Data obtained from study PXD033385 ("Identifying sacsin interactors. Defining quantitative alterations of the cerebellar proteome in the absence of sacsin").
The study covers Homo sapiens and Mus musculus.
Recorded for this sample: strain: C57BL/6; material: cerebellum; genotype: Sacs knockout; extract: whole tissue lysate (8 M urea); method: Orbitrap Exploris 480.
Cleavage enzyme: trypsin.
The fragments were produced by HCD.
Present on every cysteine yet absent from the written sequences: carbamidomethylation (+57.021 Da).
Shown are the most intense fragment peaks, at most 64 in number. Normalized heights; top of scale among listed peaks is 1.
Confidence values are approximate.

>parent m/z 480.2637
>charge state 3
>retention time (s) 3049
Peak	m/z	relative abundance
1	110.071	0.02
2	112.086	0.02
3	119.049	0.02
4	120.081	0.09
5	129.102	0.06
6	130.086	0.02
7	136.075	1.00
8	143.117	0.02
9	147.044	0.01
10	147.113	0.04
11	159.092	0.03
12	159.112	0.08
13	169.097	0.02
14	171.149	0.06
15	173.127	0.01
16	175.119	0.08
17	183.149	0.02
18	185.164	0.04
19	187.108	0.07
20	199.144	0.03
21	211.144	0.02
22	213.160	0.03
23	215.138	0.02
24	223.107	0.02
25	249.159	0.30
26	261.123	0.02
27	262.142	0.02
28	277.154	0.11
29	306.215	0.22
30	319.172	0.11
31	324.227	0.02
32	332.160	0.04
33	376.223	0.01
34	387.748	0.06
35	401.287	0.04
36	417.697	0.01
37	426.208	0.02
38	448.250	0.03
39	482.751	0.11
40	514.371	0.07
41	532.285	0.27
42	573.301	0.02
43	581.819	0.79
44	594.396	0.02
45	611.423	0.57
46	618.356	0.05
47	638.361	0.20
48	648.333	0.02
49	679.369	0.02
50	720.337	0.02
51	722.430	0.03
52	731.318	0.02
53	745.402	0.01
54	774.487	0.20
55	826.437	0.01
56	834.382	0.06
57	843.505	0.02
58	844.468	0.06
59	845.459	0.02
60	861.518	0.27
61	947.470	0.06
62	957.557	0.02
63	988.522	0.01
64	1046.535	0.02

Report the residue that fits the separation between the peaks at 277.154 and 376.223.
The difference is 99.069, which corresponds to valine (V), residue mass 99.068.

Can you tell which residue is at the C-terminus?
That is arginine (R).

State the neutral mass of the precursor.
Computed: 1437.769 Da. Method: (m/z − 1.00728) × 3.

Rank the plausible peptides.
  YLVVLNFRDSGR (prob. 99%)

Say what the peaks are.
175.119: y1 | 319.172: y3 | 426.208: y7^2+ | 482.751: y8^2+ | 532.285: y9^2+ | 581.819: y10^2+ | 638.361: y11^2+ | 277.154: b2 | 376.223: b3 | 720.337: y6-17 | 834.382: y7-17 | 417.697: y7-17^2+ | 947.470: y8-17 | 1046.535: y9-17 | 573.301: y10-17^2+ | 249.159: a2 | 171.149: internal VV-28 | 185.164: internal LV-28 | 199.144: internal VV | 213.160: internal LV | 112.086: imm. R-17 | 120.081: imm. F | 136.075: imm. Y
Likely interfering peptide: VSYPLLIR/2 at m/z 480.80, with 187.108: b2 | 401.287: y3 | 514.371: y4 | 611.423: y5 | 774.487: y6 | 861.518: y7